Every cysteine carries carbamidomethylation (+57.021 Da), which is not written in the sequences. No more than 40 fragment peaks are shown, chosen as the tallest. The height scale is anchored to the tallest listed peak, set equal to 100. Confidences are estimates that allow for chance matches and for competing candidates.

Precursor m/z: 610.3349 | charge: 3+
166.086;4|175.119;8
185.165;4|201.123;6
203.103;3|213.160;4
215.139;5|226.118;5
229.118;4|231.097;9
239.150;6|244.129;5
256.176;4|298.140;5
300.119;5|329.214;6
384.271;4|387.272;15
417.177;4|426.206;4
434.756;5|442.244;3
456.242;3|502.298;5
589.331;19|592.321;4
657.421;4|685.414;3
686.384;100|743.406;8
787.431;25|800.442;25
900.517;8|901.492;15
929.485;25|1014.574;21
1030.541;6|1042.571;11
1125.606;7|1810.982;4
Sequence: VRKPGFDELTPSDIVR (prob. 0.99)
Mods: none
Molecular formula: C81H133N23O25
Calculated monoisotopic mass: 1827.9843 Da
Precursor mass error: -0.8 ppm
Backbone bonds with an ion: 11 of 15
Protein match: DM2 domain-containing protein (CELE_T24G10.2, Q22749)
Protein positions: 25-40
Neutral mass: 1827.983 Da
Cleavage: one end was not made by the enzyme
Fragment matches:
  686.384 y(6)
  929.485 b(8)
  787.431 y(7)
  800.442 b(7)
  1014.574 a(9)
  589.331 y(5)
  387.272 y(3)
  901.492 a(8)
  1042.571 b(9)
  900.517 y(8)
  175.119 y(1)
  1125.606 b(10)-H2O
  239.150 b(2)-NH3
  201.123 int DI-CO
  502.298 y(4)
  300.119 int PSD
  215.139 int LT
  417.177 int PGFD
  185.165 int IV-CO
  256.176 b(2)
  384.271 b(3)
  213.160 int IV
  229.118 int DI
  657.421 a(6)
  456.242 b(8)-H2O 2+
  442.244 y(8)-NH3 2+
  685.414 b(6)

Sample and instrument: The biological source of the sample is Caenorhabditis elegans. Digestion of the proteins employed chymotrypsin.